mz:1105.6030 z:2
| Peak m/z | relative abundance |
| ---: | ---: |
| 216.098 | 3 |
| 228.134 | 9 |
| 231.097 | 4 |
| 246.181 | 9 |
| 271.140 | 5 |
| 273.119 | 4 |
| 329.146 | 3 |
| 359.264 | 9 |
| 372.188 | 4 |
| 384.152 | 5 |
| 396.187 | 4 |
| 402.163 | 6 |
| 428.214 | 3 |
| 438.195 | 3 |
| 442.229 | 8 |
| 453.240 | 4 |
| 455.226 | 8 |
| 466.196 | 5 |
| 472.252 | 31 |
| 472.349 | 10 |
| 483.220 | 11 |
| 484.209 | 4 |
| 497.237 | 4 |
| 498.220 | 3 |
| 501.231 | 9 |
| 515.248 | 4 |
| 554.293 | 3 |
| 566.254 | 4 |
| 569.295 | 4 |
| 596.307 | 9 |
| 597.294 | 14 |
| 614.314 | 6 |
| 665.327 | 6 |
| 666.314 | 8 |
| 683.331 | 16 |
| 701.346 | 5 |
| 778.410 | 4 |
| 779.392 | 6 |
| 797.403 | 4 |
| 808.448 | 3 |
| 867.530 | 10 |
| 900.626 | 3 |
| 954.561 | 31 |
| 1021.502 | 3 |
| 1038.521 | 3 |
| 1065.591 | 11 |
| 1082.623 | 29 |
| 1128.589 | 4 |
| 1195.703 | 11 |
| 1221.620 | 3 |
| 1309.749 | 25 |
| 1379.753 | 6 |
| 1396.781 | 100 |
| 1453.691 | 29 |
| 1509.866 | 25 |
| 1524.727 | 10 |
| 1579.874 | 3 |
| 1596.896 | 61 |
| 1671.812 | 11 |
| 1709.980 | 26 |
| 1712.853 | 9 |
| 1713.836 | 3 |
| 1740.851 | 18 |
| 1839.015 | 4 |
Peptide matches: {"VGNTELSISNLQSAD(-h2o)QVLLVK": 0.85, "something else": 0.15}
Modifications: dehydration on D15
Formula: C96H164N26O33
Precursor mass error: -1.8 ppm
Explained intensity: 71%
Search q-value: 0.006
From protein: T9SS sorting signal type C domain-containing protein (SAMN05444388_1341, A0A1M5WDX0)
Organism: Flavobacterium johnsoniae
Measured neutral mass: 2209.191 Da
Annotated peaks:
  216.10 internal NT
  228.13 internal NL
  231.10 internal TE
  246.18 y2+
  271.14 b3+
  273.12 internal GNT
  359.26 y3+
  372.19 b4+
  384.15 internal QSAD(-h2o)
  396.19 internal AD(-h2o)QV
  402.16 internal GNTE
  472.35 y4+
  483.22 b5-H2O+
  484.21 b5-NH3+
  501.23 b5+
  596.31 b6-H2O+
  597.29 b6-NH3+
  614.31 b6+
  683.33 b7-H2O+
  701.35 b7+
  797.40 b8-NH3+
  867.53 y8+
  954.56 y9+
  1065.59 y10-NH3+
  1082.62 y10+
  1128.59 b11+
  1195.70 y11+
  1309.75 y12+
  1379.75 y13-NH3+
  1396.78 y13+
  1509.87 y14+
  1579.87 y15-NH3+
  1596.90 y15+
  1709.98 y16+
  1839.02 y17+

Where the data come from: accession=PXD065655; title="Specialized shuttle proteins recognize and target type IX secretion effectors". The biological source of the sample is Flavobacterium johnsoniae. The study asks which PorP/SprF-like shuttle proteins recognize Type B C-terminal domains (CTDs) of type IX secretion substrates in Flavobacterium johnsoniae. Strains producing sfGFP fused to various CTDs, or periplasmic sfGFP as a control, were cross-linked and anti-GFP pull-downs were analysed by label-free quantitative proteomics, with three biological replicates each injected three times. Conditions of this sample: strain: CJ1827 (streptomycin-resistant derivative of ATCC 17061); material: cell lysate; medium: Casitone Yeast Extract (CYE); extract: anti-GFP co-immunoprecipitation after DSSO cross-linking. The protease here was trypsin. Note that the instrument was Q Exactive Plus. Peaks come from MaxQuant's processed lists, in which most multiply charged fragments are given as 1+.